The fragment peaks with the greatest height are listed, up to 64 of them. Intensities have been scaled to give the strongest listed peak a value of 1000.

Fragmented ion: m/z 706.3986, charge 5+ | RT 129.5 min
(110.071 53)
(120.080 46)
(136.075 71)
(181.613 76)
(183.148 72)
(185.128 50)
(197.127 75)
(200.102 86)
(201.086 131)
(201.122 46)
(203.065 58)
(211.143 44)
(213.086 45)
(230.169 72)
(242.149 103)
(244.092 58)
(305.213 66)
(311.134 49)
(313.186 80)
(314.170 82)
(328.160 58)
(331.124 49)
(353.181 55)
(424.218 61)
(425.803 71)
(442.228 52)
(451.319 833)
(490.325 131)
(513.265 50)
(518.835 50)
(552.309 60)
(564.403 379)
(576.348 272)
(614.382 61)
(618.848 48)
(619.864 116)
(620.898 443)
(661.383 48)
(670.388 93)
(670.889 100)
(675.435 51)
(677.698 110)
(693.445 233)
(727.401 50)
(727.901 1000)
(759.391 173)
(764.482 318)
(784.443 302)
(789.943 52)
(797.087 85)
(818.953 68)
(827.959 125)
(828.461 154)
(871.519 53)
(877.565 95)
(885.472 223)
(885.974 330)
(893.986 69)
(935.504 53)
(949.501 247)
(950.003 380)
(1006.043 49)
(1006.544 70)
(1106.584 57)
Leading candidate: [+304.2071]-K[+304.2071]LEGDSTDLSDQIAELQAQIAELK[+304.2071] (very high)
Modifications: a TMTpro tag on the N-terminus, a TMTpro tag on K1 and a TMTpro tag on K24
Molecular formula: C135[13C]21H262N32[15N]6O52
Monoisotopic mass: 3526.9552 Da
Precursor error: +0.4 ppm
Explained intensity: 76%
Bonds covered: 17 of 23
Neutral mass: 3526.957 Da
Stretches of unproven order: K1-L2, A14-Q19
Fragment ions: 185.13 int. IA, 200.10 int. QA, 201.09 int. AE, 201.12 int. LS, 203.07 int. DS, 242.15 int. QI, 244.09 int. DQ, 305.21 tag ion, 313.19 int. QIA, 314.17 int. IAE, 328.16 int. QAQ, 331.12 int. SDQ, 425.80 b2^2+, 442.23 int. QIAE, 451.32 y1, 490.33 b3^2+, 518.84 b4^2+, 564.40 y2, 576.35 b5^2+, 619.86 b6^2+, 661.38 b7-H2O^2+, 670.39 b7^2+, 670.89 b7^2+ 13C, 675.44 y3-H2O, 693.45 y3, 727.90 b8^2+, 764.48 y4, 784.44 b9^2+, 818.95 b10-H2O^2+, 827.96 b10^2+, 828.46 b10^2+ 13C, 877.57 y5, 885.47 b11^2+, 885.97 b11^2+ 13C, 949.50 b12^2+, 950.00 b12^2+ 13C, 1006.04 b13^2+, 1006.54 b13^2+ 13C

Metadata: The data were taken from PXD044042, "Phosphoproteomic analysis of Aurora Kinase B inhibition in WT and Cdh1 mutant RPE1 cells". This one is from Homo sapiens. Recorded for this sample: strain: RPE1; material: cells; tmt mix: wild type and Cdh1 mutant, barasertib and untreated. The digestion used trypsin. Run on Orbitrap Eclipse, fragmented with HCD.